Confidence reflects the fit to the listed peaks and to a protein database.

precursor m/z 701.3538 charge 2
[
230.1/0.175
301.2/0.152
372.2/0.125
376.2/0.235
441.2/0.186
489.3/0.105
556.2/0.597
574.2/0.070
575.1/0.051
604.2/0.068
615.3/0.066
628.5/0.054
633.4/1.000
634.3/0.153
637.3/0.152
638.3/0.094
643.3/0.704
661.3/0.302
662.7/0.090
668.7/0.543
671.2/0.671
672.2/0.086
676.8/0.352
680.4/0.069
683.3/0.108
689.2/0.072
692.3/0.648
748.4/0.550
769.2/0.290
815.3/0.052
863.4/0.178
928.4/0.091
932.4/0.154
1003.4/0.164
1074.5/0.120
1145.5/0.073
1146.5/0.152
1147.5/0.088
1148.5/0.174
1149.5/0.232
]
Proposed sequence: [+229.1629]-AAS[+79.9663]DDGSLK[+229.1629]
Certainty: 99%
Formula: C50[13C]8H99N12[15N]2O23P
Protein match: Unconventional myosin-XVIIIa (MYO18A, Q92614)
Taxon: Homo sapiens
Order not shown by the fragments: G6-S7
Annotation:
376.2,y1
489.3,y2
633.4,y4
748.4,y5
863.4,y6
301.2,b1
372.2,b2
769.2,b5
615.3,y4-H2O
932.4,y7-H3PO4
1003.4,y8-H3PO4
441.2,b3-H3PO4
556.2,b4-H3PO4
671.2,b5-H3PO4
815.3,b7-H3PO4
928.4,b8-H3PO4
692.3,precursor-H2O^2+
634.3,y4 M+1
672.2,b5-H3PO4 M+1

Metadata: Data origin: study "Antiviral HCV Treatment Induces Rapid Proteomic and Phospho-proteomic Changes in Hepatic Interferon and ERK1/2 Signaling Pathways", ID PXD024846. The sample derives from Homo sapiens. Recorded for this sample: material: liver biopsy; clinical group: chronic hepatitis C virus infection; treatment: before and after direct-acting antiviral therapy mixed in TMT plex. Instrument for these spectra: Orbitrap Fusion. MS2 resolution: low (0.5 m/z tolerance).